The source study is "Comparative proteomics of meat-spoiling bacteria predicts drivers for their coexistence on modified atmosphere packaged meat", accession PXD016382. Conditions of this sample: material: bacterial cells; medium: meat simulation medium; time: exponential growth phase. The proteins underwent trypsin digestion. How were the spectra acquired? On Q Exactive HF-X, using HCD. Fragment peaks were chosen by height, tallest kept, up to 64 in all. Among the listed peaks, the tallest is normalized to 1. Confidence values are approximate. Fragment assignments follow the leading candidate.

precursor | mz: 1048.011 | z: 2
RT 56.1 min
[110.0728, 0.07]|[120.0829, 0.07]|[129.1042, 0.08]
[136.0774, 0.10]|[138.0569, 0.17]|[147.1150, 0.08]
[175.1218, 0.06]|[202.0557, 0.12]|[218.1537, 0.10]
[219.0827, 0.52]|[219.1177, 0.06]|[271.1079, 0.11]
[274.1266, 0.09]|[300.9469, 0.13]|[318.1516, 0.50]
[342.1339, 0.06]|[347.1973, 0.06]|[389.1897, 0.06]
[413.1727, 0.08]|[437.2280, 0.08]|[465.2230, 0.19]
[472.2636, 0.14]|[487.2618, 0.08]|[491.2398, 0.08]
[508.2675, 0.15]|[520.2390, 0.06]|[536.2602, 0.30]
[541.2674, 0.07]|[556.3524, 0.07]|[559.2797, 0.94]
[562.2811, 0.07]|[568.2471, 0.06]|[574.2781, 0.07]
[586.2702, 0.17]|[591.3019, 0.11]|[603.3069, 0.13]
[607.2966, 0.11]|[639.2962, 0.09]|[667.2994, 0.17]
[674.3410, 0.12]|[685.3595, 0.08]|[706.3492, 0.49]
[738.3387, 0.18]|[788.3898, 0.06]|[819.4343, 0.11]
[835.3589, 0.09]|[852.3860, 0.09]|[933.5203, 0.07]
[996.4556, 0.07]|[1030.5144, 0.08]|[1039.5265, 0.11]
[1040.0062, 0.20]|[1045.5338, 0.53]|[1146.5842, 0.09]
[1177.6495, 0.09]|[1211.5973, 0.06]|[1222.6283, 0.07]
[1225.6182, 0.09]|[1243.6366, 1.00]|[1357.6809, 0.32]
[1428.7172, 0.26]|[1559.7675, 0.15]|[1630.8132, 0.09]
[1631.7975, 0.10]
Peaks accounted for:
* 147.1150 = y1
* 218.1537 = y2
* 347.1973 = y3
* 559.2797 = y5
* 706.3492 = y6
* 819.4343 = y7
* 1045.5338 = y9
* 1146.5842 = y10
* 1243.6366 = y11
* 1357.6809 = y12
* 1428.7172 = y13
* 1559.7675 = y14
* 1630.8132 = y15
* 219.0827 = b2
* 318.1516 = b3
* 465.2230 = b4
* 536.2602 = b5
* 667.2994 = b6
* 738.3387 = b7
* 852.3860 = b8
* 129.1042 = y1-H2O
* 541.2674 = y5-H2O
* 1225.6182 = y11-H2O
* 472.2636 = b5-CH4SO
* 603.3069 = b6-CH4SO
* 674.3410 = b7-CH4SO
* 788.3898 = b8-CH4SO
* 835.3589 = b8-NH3
* 437.2280 = a4
* 508.2675 = a5
* 219.1177 = internal FA
* 274.1266 = internal AMA
* 342.1339 = internal PDE
* 413.1727 = internal PDEA
* 487.2618 = internal PEIF
* 685.3595 = internal PTPEIF
* 120.0829 = immonium F
Plausible peptides:
1. AM[Oxidation]VFAMANPTPEIFPDEAK: secure, 99%
PTMs: oxidation on M2; Molecular formula: C94H143N21O29S2; Theoretical neutral mass: 2093.9802 Da; Cleavages seen: 15 of 18; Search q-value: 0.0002; Organism: Carnobacterium maltaromaticum; Measured neutral mass: 2094.007 Da; Order taken from the database: A1-M2, P11-E12, P15-D16